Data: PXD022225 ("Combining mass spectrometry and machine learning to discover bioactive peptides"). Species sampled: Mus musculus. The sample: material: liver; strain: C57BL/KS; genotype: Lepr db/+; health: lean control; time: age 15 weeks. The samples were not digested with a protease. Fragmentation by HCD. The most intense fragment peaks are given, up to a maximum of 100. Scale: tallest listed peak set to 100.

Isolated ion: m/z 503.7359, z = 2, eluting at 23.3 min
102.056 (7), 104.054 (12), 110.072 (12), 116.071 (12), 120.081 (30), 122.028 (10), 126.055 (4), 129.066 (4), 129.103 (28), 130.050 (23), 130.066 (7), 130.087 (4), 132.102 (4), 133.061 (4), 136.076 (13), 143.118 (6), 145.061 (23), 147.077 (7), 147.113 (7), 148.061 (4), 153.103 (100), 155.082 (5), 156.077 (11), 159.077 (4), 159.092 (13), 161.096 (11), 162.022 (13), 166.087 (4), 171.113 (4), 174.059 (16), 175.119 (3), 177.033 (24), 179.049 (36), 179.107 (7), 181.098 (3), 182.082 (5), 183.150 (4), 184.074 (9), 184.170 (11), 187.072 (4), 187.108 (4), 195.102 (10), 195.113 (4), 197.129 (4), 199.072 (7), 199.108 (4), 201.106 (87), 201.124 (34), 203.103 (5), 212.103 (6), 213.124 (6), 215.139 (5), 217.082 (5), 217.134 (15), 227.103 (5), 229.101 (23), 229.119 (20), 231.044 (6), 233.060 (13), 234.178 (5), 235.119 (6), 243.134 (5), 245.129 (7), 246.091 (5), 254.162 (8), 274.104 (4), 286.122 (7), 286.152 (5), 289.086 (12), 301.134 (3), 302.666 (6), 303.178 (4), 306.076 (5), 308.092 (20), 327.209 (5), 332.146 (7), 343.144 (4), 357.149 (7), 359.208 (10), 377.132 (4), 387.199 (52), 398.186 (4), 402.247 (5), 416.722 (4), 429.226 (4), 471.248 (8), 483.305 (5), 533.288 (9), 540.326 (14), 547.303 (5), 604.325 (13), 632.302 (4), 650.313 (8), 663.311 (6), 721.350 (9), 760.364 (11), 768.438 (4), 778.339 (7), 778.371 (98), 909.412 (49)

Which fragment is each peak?
- 104.054: imm(M)
- 129.066: y1-18
- 130.050: y1-17
- 147.077: y1
- 201.106: a2
- 229.101: b2
- 246.091: int. MGG
- 286.122: b3
- 286.152: y2-17
- 303.178: y2
- 343.144: b4
- 377.132: int. MGGM
- 402.247: y3
- 533.288: y4
- 721.350: y6
- 778.371: y7
- 909.412: y8

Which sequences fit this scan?
* PMGGMMVRQ (almost certain)

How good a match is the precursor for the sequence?
theoretical_mz=503.7352; error=+1.4 ppm.

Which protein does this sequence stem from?
Proteasome subunit beta type-6 (Psmb6, Q60692), residues 148 to 156.